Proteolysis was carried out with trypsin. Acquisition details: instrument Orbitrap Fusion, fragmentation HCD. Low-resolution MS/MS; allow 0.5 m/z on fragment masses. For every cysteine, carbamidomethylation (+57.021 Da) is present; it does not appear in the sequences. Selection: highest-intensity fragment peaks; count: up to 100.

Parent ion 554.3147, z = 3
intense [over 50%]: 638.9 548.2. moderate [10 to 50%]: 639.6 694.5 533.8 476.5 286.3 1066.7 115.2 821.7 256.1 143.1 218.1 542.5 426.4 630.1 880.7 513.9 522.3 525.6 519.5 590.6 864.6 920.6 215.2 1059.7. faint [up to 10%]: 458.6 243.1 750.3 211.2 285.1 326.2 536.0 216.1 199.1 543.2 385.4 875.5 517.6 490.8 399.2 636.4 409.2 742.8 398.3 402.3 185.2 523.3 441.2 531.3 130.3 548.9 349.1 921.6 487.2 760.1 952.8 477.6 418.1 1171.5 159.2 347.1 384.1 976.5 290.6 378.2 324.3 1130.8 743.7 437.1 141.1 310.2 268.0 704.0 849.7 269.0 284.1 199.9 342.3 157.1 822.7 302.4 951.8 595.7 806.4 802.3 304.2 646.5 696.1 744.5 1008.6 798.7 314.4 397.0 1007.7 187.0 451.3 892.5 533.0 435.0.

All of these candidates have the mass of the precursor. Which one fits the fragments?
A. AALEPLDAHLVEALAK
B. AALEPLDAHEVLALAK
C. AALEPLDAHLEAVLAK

A

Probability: 99%
Fragment matches: 218.1 = y2, 402.3 = y4, 531.3 = y5, 880.7 = y8, 476.5 = y9++, 1066.7 = y10, 533.8 = y10++, 590.6 = y11++, 638.9 = y12++, 426.4 = y12+++, 760.1 = y14++, 143.1 = b2, 256.1 = b3, 1130.8 = b11, 694.5 = y13-H2O++, 115.2 = a2, 548.2 = precursor-H2O+++